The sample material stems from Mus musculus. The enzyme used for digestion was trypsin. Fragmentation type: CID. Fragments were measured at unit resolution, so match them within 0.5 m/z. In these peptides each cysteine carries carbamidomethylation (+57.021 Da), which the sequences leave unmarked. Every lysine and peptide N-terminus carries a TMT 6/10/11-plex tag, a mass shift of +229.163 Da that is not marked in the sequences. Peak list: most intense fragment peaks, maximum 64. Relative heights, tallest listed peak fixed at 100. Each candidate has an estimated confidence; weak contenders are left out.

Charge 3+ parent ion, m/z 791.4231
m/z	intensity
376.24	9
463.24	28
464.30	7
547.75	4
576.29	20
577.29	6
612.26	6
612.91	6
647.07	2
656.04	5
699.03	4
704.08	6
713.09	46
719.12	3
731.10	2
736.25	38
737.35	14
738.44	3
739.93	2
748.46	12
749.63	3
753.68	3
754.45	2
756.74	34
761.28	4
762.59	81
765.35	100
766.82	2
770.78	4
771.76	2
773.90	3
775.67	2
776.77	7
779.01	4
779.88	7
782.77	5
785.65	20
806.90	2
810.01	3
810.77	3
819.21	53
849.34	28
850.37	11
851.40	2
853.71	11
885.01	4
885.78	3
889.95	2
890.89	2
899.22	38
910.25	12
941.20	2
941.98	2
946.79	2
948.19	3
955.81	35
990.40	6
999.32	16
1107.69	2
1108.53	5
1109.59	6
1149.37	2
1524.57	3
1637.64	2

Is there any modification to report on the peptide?
No, there is none to report.

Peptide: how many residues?
It has 16 residues.

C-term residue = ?
Lysine [K].

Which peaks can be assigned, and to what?
376.24 = y1 +K, 463.24 = y2 +S, 576.29 = y3 +L, 736.25 = y4 +C, 849.34 = y5 +L, 547.75 = b7 2+, 612.26 = b8 2+ +E, 656.04 = b9 2+ +S, 713.09 = b10 2+ +N, 762.59 = b11 2+ +V, 819.21 = b12 2+ +L, 899.22 = b13 2+ +C, 955.81 = b14 2+ +L, 999.32 = b15 2+ +S, 761.28 = b4-H2O, 810.01 = b12-H2O 2+, 785.65 = parent-H2O 3+, 464.30 = y2 iso1, 577.29 = y3 iso1, 737.35 = y4 iso1, 850.37 = y5 iso1

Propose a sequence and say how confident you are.
YRETVSEESNVLCLSK
Probability: 0.99
Other candidates: none

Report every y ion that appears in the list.
y1, y2, y3, y4 and y5.